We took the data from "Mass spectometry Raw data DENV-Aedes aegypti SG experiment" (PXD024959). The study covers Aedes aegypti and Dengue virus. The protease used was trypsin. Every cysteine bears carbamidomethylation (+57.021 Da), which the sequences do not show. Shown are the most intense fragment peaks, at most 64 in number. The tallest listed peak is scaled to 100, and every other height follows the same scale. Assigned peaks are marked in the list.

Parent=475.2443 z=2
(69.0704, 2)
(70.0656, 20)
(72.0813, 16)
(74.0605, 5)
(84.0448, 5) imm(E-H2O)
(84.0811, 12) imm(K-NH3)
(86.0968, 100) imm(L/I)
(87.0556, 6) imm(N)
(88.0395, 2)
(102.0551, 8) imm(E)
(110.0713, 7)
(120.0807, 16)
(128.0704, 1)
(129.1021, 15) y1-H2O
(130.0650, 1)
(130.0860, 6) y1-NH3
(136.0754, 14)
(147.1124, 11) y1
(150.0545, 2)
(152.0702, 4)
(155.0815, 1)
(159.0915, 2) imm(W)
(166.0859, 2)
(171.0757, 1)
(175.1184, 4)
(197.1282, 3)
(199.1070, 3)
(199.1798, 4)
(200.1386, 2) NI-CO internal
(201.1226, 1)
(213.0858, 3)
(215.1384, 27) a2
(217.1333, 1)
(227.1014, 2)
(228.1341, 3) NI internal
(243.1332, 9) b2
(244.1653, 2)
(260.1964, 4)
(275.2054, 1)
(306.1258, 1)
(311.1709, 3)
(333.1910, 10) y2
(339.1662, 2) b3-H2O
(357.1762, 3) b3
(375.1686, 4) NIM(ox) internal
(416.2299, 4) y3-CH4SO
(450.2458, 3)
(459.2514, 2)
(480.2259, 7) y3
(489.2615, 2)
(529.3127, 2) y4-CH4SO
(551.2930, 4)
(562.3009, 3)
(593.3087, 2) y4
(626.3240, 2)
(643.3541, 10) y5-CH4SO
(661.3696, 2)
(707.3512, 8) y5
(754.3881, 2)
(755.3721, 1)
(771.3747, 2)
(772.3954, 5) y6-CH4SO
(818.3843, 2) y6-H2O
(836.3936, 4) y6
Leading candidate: LENIM(ox)WK, 50% / LENLM(ox)WK, 50%
Observed mass: 948.474 Da